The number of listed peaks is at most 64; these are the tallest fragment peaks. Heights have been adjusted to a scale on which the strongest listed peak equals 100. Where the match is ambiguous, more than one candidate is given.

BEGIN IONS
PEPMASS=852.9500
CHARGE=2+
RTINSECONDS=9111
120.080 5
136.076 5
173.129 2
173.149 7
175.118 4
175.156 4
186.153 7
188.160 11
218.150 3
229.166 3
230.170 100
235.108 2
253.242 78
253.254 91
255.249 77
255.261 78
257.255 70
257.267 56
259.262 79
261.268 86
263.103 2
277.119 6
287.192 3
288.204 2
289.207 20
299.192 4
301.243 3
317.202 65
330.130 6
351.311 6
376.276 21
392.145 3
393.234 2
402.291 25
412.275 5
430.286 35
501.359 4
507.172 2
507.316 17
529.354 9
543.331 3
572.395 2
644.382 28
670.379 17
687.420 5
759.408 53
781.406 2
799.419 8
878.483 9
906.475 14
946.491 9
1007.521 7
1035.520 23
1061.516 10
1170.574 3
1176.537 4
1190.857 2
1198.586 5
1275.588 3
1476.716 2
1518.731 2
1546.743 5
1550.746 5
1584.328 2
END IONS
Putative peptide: (+229.16)-SIVDDFEYMK(+229.16) - 0.99
Mods: a TMT 6/10/11-plex tag on the N-terminus and a TMT 6/10/11-plex tag on K10; Molecular formula: C72[13C]8H123N13[15N]2O23S; Precursor error: +0.5 ppm; Matched intensity: 41%; Cleavages seen: 9 of 9; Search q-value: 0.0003; Protein match: p24 family protein delta-1 (MGAL_10B083704, A0A8B6EG22); Protein's organism: Mytilus galloprovincialis; Measured neutral mass: 1703.885 Da; Order not fixed by the main ion series: none
Peak labels: 376.276: y1 +K(+229.16) | 507.316: y2 +M | 670.379: y3 +Y | 799.419: y4 +E | 946.491: y5 +F | 1061.516: y6 +D | 1176.537: y7 +D | 317.202: b1 +(+229.16)-S | 430.286: b2 +I | 529.354: b3 +V | 644.382: b4 +D | 759.408: b5 +D | 906.475: b6 +F | 1035.520: b7 +E | 1198.586: b8 +Y | 781.406: y4-H2O | 412.275: b2-H2O | 289.207: a1 | 402.291: a2 | 501.359: a3 | 878.483: a6 | 1007.521: a7 | 330.130: internal VDD | 392.145: internal DFE | 507.172: internal DDFE | 120.080: imm(F) | 136.076: imm(Y) | 230.170: whole tag

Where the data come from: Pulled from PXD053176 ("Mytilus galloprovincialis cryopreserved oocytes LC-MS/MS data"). Source organism: Mytilus galloprovincialis. Sample conditions: material: oocytes; multiplexed conditions: seawater control, DMSO 1.5 M, ethylene glycol 1.5 M, each cryoprotectant with flash freezing or monitored slow freezing; fraction: 4. The sample was digested using trypsin. Measured on LTQ Orbitrap Elite.